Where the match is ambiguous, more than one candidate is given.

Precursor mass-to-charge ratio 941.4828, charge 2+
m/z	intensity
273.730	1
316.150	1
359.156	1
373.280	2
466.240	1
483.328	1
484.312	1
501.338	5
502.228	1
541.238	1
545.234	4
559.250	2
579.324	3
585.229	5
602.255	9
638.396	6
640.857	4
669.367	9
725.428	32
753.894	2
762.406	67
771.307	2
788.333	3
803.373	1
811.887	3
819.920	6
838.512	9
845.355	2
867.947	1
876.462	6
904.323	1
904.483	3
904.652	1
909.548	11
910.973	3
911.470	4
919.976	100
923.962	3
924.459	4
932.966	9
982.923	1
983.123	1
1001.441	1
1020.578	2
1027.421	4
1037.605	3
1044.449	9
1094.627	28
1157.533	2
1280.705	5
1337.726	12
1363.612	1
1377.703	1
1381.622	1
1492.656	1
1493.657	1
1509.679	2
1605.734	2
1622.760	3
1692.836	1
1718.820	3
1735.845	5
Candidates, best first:
1) [Carbamyl]-SLDWGWGQAISHQLLK | fair
Observed mass: 1880.951 Da
Annotation: y3 = 373.280 | y4 = 501.338 | y5 = 638.396 | y6 = 725.428 | y7 = 838.512 | y8 = 909.548 | y9 = 1037.605 | y10 = 1094.627 | y11 = 1280.705 | y11(2+) = 640.857 | y12 = 1337.726 | y12(2+) = 669.367 | y13(2+) = 762.406 | y14(2+) = 819.920 | y15(2+) = 876.462 | b3 = 359.156 | b4 = 545.234 | b5 = 602.255 | b6 = 788.333 | b7 = 845.355 | b9 = 1044.449 | b10 = 1157.533 | b12 = 1381.622 | b13 = 1509.679 | b14 = 1622.760 | b14(2+) = 811.887 | b15 = 1735.845 | y4-H2O = 483.328 | y4-NH3 = 484.312 | y9-NH3 = 1020.578 | y13-NH3(2+) = 753.894 | y15-NH3(2+) = 867.947 | b9-NH3 = 1027.421 | b12-H2O = 1363.612 | b13-NH3 = 1492.656 | b14-NH3 = 1605.734 | b14-NH3(2+) = 803.373 | b15-NH3 = 1718.820 | p-NH3(2+) = 932.966 | int ISHQ = 466.240 | b13-NH3 isotope = 1493.657

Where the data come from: Proteins were cut into peptides with trypsin. MS/MS on LTQ Orbitrap, fragmentation by CID.